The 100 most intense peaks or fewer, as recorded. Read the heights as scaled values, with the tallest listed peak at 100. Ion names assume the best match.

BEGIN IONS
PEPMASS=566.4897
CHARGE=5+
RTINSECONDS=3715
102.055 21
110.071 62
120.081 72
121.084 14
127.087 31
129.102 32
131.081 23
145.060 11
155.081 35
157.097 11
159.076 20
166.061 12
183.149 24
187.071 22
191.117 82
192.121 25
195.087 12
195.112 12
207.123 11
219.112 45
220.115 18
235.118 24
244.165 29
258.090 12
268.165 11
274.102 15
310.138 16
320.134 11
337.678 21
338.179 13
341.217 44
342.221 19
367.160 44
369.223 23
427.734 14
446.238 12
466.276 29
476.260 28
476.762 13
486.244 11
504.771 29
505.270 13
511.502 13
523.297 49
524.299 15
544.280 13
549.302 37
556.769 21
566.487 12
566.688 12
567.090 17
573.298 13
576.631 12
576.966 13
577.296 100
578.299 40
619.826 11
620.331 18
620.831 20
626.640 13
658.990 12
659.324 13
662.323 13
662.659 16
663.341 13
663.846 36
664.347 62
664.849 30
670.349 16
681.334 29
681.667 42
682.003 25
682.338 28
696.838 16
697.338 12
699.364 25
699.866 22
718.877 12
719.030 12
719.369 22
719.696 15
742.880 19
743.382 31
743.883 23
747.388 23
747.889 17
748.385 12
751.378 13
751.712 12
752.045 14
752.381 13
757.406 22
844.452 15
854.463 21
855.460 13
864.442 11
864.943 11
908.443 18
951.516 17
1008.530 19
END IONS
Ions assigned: 577.296 b6, 110.071 imm. H, 523.297 y5, 367.160 b4, 681.667 y20^3+ iso1, 578.299 b6 iso1, 549.302 a6, 466.276 y4, 681.334 y20^3+, 504.771 y10^2+, 476.260 y9^2+, 682.338 y20^3+ iso3, 682.003 y20^3+ iso2, 747.388 y15^2+, 369.223 y3, 757.406 y7, 719.369 y21^3+ iso1, 854.463 y8, 1008.530 y10, 951.516 y9, 747.889 y15^2+ iso1, 310.138 b3, 696.838 b14^2+, 662.659 y19^3+ iso1, 670.349 y13^2+, 524.299 y5 iso1, 844.452 b9, 427.734 y8^2+, 752.045 y22^3+ iso2, 476.762 y9^2+ iso1, 659.324 b20^3+ iso1, 576.966 y17^3+ iso1, 855.460 y8 iso1, 544.280 y16^3+, 573.298 y11^2+, 751.378 y22^3+, 626.640 b19^3+, 662.323 y19^3+, 752.381 y22^3+ iso3, 505.270 y10^2+ iso1, 195.112 b2, 576.631 y17^3+, 658.990 b20^3+, 697.338 b14^2+ iso1, 719.030 y21^3+, 751.712 y22^3+ iso1, 566.688 parent^5+ iso1, 718.877 y14^2+, 566.487 parent^5+, 748.385 y15^2+ iso2, 864.943 y17^2+ iso1, 486.244 internal PHGPP, 268.165 internal GPL, 864.442 y17^2+
Interpretation: PPDGPLPLGPC(cam)PHGPPPHGPPPHGPPPR
Certainty: 99%
Modifications: carbamidomethylation on C11
Calculated monoisotopic mass: 2827.4129 Da
Mass error: -0.3 ppm
Intensity explained: 50%
Source protein: Histidine-rich glycoprotein (hrg, A0A915VF08)
Taxon: Equus caballus
Measured neutral mass: 2827.412 Da
Peptide ends: one end was not made by the enzyme

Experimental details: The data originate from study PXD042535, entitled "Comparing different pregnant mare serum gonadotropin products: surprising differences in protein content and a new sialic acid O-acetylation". organism=Equus caballus. The sample: material: pregnant mare serum gonadotropin product; product: company D. Cleaved with trypsin. MS/MS acquired on Q Exactive.